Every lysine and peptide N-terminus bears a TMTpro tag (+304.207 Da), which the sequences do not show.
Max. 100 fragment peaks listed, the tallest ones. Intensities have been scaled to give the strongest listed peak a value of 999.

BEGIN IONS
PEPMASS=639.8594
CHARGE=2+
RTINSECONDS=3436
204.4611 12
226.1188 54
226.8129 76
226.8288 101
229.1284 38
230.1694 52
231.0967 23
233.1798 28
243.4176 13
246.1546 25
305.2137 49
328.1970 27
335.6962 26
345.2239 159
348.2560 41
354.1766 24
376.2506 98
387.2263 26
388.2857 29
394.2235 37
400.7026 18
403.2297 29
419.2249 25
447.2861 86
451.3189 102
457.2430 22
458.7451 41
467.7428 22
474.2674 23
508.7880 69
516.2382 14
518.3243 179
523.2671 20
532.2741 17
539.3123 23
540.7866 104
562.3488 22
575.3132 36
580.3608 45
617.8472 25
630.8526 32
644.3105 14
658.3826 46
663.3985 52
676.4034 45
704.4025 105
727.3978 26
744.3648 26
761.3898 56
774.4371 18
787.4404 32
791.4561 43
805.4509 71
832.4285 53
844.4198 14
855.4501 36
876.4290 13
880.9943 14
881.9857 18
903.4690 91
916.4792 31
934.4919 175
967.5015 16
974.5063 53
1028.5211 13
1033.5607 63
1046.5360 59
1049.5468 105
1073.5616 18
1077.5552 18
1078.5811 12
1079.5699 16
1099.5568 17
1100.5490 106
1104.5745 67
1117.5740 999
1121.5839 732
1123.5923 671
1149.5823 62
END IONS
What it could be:
1. AAAWTEVAR (99%)
Modified residues: only the fixed ones
Explained intensity: 27%
Bonds covered: 7 of 8
Source protein: histidine kinase (ntrY, Q6MIW0)
Location: 507-515
Species: Bdellovibrio bacteriovorus
Observed mass: 1277.704 Da
Annotation:
518.3243 → b3
934.4919 → b6
345.2239 → y3
704.4025 → b4
376.2506 → b1
903.4690 → y8
447.2861 → b2
805.4509 → b5
1033.5607 → b7
761.3898 → y6
832.4285 → y7
305.2137 → cleaved tag
676.4034 → a4
348.2560 → a1
229.1284 → y2-17
575.3132 → y5
787.4404 → b5-18
630.8526 → p-18(2+)
916.4792 → b6-18
328.1970 → y3-17
744.3648 → y6-17
246.1546 → y2
474.2674 → y4
457.2430 → y4-17

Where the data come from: The sample comes from Bdellovibrio bacteriovorus HD100. Conditions of this sample: strain: HD100 and K-12 MG1655; material: cell pellet; genotype: wild type; medium: Ca/HEPES buffer. The protease used was trypsin. Spectra from Orbitrap Fusion Lumos.